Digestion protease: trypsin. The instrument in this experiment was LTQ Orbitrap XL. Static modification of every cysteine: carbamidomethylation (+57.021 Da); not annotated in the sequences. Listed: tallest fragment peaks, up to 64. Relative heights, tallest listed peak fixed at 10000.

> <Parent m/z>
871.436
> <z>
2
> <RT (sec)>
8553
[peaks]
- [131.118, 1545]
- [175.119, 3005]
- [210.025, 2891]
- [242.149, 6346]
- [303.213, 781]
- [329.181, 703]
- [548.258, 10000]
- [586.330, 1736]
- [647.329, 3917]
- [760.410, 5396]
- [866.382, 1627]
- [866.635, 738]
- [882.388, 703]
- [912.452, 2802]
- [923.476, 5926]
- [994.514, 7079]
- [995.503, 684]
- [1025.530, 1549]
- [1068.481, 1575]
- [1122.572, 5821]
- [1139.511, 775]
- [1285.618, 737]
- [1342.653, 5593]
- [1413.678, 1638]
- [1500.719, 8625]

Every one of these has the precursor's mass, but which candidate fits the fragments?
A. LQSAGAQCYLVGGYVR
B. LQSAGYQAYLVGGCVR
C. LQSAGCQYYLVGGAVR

Candidate B.

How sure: 99%
Fragment ions:
175.12 y1
242.15 b2
329.18 b3
548.26 y5
647.33 y6
760.41 y7
923.48 y8
994.51 y9
1122.57 y10
1285.62 y11
1342.65 y12
1413.68 y13
1500.72 y14